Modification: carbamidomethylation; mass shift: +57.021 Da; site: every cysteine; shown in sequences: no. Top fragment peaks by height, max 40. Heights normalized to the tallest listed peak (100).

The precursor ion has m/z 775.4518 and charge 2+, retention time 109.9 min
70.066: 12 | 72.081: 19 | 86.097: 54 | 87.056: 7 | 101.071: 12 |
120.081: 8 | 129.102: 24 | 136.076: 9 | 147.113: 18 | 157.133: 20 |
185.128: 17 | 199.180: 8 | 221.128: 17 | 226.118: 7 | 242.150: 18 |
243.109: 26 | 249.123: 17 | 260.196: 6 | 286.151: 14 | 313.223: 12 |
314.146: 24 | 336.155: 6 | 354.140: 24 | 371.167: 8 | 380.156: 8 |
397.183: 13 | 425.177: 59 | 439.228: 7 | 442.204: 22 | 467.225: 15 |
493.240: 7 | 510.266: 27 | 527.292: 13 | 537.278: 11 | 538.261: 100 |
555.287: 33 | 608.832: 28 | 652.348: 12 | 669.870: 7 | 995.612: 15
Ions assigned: 147.113: y1, 260.196: y2, 995.612: y9, 243.109: b3, 314.146: b4, 371.167: b5, 442.204: b6, 555.287: b7, 129.102: y1-H2O, 354.140: b5-NH3, 425.177: b6-NH3, 537.278: b7-H2O, 538.261: b7-NH3, 101.071: a2, 286.151: a4, 527.292: a7, 157.133: internal AL-CO, 185.128: internal AL, 242.150: internal GAL, 70.066: Imm-P, 86.097: Imm-L/I, 87.056: Imm-N
Candidate: AGNAGALPPDLSLIIK - 0.99
Modified residues: none; Molecular formula: C70H120N18O21; Calculated monoisotopic mass: 1548.8875 Da; Matched intensity: 70%; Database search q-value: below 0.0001; Protein match: quinol--cytochrome-c reductase (CNAG_05909, J9VUE0); Position in protein: 174-189

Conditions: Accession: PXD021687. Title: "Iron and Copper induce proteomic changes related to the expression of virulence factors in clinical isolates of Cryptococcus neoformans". Derived from Cryptococcus neoformans VNI. The sample: strain: clinical isolate 2807 (VNI); material: cytoplasmic protein extract of yeast cells; medium: minimal medium. The enzyme used for digestion was trypsin. Spectrometer: Q Exactive HF.